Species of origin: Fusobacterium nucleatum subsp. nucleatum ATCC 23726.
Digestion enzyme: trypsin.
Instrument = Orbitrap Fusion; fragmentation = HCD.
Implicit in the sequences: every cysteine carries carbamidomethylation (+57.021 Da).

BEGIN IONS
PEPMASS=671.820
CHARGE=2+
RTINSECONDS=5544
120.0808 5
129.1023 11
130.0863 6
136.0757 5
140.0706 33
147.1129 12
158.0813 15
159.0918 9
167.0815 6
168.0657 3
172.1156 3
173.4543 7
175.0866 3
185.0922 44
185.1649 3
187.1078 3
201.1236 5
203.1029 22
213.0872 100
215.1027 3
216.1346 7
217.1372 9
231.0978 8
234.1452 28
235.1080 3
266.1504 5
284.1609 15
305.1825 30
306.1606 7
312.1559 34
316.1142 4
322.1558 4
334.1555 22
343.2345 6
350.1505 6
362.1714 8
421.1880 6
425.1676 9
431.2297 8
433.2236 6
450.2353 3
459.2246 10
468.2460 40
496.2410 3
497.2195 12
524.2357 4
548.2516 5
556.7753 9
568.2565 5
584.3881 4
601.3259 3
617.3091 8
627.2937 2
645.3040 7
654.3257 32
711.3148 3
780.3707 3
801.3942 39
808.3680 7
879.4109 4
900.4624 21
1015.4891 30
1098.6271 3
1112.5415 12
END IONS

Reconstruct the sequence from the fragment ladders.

Precursor: m/z 671.820; charge: 2+; neutral mass: 1341.625 Da.

Series: y; read from: C-terminus; start: water plus a proton (19.018):
y1 147.1129: +128.0951 = K
y2 234.1452: +87.0323 = S
y3 305.1825: +71.0373 = A
y4 468.2460: +163.0635 = Y
y5 654.3257: +186.0797 = W
y6 801.3942: +147.0685 = F
y7 900.4624: +99.0682 = V
y8 1015.4891: +115.0267 = D
y9 1112.5415: +97.0524 = P
Subtract the last y ion from the whole peptide (MH+): 230.09 = a gap (could be E + T, or M + V, in either order)

Result: {230.09}PDVFWYASK, incomplete where a mass is shown.

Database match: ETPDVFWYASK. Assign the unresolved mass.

The gap of 230.09 is ET, calculated 230.090.
Its calculated mass is 1341.624 Da, and the precursor gives 1341.625.

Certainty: 99%
Labelled peaks: 147.11 = y1, 234.15 = y2, 305.18 = y3, 468.25 = y4, 654.33 = y5, 801.39 = y6, 900.46 = y7, 1015.49 = y8, 1112.54 = y9, 556.78 = y9^2, 231.10 = b2, 129.10 = y1-H2O, 130.09 = y1-NH3, 216.13 = y2-H2O, 450.24 = y4-H2O, 213.09 = b2-H2O, 425.17 = b4-H2O, 524.24 = b5-H2O, 203.10 = a2, 187.11 = int(DV-CO), 215.10 = int(DV), 235.11 = int(YA), 306.16 = int(FW-CO), 312.16 = int(PDV), 322.16 = int(WY-CO), 334.16 = int(FW), 350.15 = int(WY), 362.17 = int(DVF), 421.19 = int(WYA), 433.22 = int(VFW), 459.22 = int(PDVF), 497.22 = int(FWY), 548.25 = int(DVFW), 568.26 = int(FWYA), 645.30 = int(PDVFW), 808.37 = int(PDVFWY), 120.08 = imm(F), 136.08 = imm(Y), 159.09 = imm(W)